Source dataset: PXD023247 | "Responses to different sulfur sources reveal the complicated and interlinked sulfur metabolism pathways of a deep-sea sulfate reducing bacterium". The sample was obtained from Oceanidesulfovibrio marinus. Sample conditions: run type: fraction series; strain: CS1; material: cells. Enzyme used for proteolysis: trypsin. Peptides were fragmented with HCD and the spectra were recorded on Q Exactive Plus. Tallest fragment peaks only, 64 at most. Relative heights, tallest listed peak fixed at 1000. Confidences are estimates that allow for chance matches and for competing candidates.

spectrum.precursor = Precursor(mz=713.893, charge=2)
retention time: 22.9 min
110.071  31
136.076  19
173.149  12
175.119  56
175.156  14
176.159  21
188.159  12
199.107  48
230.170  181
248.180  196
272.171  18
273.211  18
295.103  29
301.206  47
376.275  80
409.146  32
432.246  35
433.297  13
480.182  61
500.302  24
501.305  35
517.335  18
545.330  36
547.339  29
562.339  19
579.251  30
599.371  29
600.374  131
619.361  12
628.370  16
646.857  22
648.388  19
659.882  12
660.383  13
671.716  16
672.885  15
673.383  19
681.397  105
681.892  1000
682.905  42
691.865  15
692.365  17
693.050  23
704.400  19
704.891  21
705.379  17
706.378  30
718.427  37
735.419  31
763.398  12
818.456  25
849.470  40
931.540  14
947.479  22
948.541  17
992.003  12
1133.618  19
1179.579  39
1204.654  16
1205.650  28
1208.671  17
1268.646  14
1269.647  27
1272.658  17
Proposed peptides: {"[+229.1629]-AMLM[+15.9949]STGNK[+229.1629]": 0.90}
Formula: C54[13C]8H109N13[15N]2O18S2
Backbone bonds with an ion: 7 of 8
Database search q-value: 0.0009
Protein match: Glutamine-dependent NAD(+) synthetase (nadE, A0A6P1ZIT3)
Labelled peaks:
m/z 681.89: precursor-CH4SO^2
m/z 230.17: tag ion
m/z 376.28: y1
m/z 301.21: b1
m/z 545.33: b3
m/z 432.25: b2
m/z 735.42: y5
m/z 547.34: y3
m/z 818.46: y6-CH4SO
m/z 704.89: precursor-H2O^2
m/z 648.39: y4
m/z 273.21: a1
m/z 517.34: a3
m/z 692.37: b4
m/z 705.38: precursor-NH3^2
m/z 628.37: b4-CH4SO
m/z 931.54: y7-CH4SO